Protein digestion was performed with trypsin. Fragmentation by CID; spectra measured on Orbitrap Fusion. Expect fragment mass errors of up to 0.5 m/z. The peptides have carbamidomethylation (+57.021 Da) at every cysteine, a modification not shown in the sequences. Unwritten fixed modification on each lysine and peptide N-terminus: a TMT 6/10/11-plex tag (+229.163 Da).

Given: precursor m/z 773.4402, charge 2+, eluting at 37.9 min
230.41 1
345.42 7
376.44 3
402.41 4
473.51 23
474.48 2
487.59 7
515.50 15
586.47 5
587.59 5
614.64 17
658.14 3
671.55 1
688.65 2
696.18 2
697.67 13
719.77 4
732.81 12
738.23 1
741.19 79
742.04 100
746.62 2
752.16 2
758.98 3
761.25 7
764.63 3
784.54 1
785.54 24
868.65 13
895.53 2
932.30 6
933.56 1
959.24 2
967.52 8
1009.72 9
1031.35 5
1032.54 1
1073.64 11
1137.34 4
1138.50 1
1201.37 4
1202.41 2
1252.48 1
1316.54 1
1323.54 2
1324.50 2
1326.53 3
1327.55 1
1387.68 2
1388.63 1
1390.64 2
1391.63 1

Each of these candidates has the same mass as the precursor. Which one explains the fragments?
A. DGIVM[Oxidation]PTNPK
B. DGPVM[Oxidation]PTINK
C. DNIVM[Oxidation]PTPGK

A fits best. In terms of matched b and y ions, the counts are 15 for A, 5 for B and 5 for C.

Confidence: confident
Matched peaks: y1 at 376.44, y2 at 473.51, y3 at 587.59, y5 at 785.54, b1 at 345.42, b2 at 402.41, b3 at 515.50, b4 at 614.64, b8 at 1073.64, a3 at 487.59, a4 at 586.47, p-18(2+) at 764.63, y2 13C at 474.48